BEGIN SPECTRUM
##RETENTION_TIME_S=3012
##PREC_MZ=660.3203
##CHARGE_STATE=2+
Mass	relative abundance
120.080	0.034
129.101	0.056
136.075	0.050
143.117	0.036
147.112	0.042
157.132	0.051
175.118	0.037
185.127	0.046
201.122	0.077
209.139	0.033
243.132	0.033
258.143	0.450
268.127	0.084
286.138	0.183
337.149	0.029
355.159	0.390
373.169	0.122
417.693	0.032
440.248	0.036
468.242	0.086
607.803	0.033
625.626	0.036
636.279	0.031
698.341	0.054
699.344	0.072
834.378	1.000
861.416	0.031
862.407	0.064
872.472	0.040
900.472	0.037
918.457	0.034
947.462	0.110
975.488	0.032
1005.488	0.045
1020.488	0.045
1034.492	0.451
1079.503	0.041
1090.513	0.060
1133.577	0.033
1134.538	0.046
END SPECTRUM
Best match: (cam)-DLSIPTDASSEK
P(correct): 0.30
Close rivals: D(cam)LSIPTDASSEK - 0.05
The doubt is over which residue is modified.
Peak assignments for the leading candidate:
  129.10 y_1-H2O+
  147.11 y_1+
  201.12 internal-LS
  258.14 a_2+
  268.13 b_2-H2O+
  286.14 b_2+
  355.16 b_3-H2O+
  373.17 b_3+
  417.69 y_8++
  468.24 b_4-H2O+
  636.28 y_6+
  834.38 y_8+
  947.46 y_9+
  1034.49 y_10+

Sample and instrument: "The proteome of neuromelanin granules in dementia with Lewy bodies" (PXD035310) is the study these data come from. The analysed material came from Homo sapiens. The proteins underwent trypsin digestion. The instrument was Orbitrap Fusion Lumos, and the fragmentation method was HCD.